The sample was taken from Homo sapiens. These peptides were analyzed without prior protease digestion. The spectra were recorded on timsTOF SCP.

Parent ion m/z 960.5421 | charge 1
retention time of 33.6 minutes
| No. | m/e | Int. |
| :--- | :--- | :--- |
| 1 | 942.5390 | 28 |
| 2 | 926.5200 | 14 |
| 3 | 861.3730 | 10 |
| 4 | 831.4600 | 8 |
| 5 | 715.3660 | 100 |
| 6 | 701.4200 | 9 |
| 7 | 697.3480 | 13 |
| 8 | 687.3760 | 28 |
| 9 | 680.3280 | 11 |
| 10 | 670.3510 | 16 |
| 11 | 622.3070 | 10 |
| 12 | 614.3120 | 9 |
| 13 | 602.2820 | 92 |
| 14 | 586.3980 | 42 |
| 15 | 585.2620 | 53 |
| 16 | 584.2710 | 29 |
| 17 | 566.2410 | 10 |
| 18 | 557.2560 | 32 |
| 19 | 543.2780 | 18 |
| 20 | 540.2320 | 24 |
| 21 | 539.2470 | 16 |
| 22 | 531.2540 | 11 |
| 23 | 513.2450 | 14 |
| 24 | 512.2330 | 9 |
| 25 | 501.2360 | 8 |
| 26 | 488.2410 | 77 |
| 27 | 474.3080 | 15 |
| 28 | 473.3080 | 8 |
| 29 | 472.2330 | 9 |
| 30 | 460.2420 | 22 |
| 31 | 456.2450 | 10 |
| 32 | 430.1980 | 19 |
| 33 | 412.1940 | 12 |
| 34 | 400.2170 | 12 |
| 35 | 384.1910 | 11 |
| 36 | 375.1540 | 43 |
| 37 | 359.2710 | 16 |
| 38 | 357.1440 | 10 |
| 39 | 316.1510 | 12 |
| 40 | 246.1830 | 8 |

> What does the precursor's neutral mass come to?
The m/z less the proton mass (1.00728), all multiplied by 1, is 959.535 Da.

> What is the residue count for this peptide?
Peptide length = 9 residues.

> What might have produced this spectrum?
ATSDLNIKV
Estimated probability: 0.99
Alternatives: none

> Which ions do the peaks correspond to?
246.1830 = y2, 316.1510 = internal-SDL, 357.1440 = b4-H2O, 359.2710 = y3, 375.1540 = b4, 430.1980 = internal-SDLN, 456.2450 = internal-DLNI, 460.2420 = a5, 473.3080 = y4, 488.2410 = b5, 584.2710 = b6-H2O, 585.2620 = b6-NH3, 586.3980 = y5, 602.2820 = b6, 687.3760 = a7, 697.3480 = b7-H2O, 701.4200 = y6, 715.3660 = b7, 942.5390 = precursor-H2O

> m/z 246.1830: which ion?
The ion observed at m/z 246.1830 is y2. It represents the last 2 residues (KV), charge 1+.